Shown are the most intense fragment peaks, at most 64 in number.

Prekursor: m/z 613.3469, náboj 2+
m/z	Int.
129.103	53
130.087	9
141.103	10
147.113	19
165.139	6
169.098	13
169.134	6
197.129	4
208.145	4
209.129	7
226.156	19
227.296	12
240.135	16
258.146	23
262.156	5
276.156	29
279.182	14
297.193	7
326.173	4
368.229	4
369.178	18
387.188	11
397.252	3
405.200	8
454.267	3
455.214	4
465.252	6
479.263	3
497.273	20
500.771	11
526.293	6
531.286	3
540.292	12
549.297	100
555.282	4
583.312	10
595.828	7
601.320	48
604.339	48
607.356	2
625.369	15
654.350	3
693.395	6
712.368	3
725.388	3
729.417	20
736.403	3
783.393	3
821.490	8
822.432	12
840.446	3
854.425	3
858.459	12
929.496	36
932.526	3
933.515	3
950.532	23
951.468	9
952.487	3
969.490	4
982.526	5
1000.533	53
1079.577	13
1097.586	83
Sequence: KPAAEKPVEEK
ID confidence: good, 90%
Mods: none; Mass error: +6.4 ppm; Explained intensity: 90%; From protein: Histone H2B.6 (H2B, O23629); Order not fixed by the main ion series: P7-V8
Labelled peaks: y1-H2O = 129.10, y1-NH3 = 130.09, internal PA-CO = 141.10, y1 = 147.11, internal PA = 169.10, internal PV-CO = 169.13, internal PV = 197.13, b2-H2O = 208.15, b2-NH3 = 209.13, b2 = 226.16, b5-H2O 2+ = 240.14, y2-H2O = 258.15, y2 = 276.16, b3-H2O = 279.18, b3 = 297.19, internal PVE = 326.17, b4 = 368.23, internal PAAE = 369.18, y3-H2O = 387.19, y3 = 405.20, internal EKPV = 454.27, internal PVEE = 455.21, y8 2+ = 465.25, b5-H2O = 479.26, b5 = 497.27, y9 2+ = 500.77, b10-H2O 2+ = 531.29, b10 2+ = 540.29, y10 2+ = 549.30, y5-H2O = 583.31, y5 = 601.32, p-H2O 2+ = 604.34, b6-H2O = 607.36, b6 = 625.37, y6 = 729.42, b8 = 821.49, y7-H2O = 840.45, y7 = 858.46, y8 = 929.50, b9-H2O = 932.53, b9-NH3 = 933.52, b9 = 950.53, y9-H2O = 982.53, y9 = 1000.53, b10 = 1079.58, y10 = 1097.59

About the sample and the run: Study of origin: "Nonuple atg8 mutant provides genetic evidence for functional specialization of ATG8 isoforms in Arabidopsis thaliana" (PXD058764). The sample originates from Arabidopsis thaliana. Experimental condition: strain: Col-0; material: seedlings, 7-day-old; extract: streptavidin pull-down of biotinylated proteins, on-bead trypsin digest. The protease here was trypsin. Mass spectrometer Orbitrap Exploris 480, fragmentation HCD.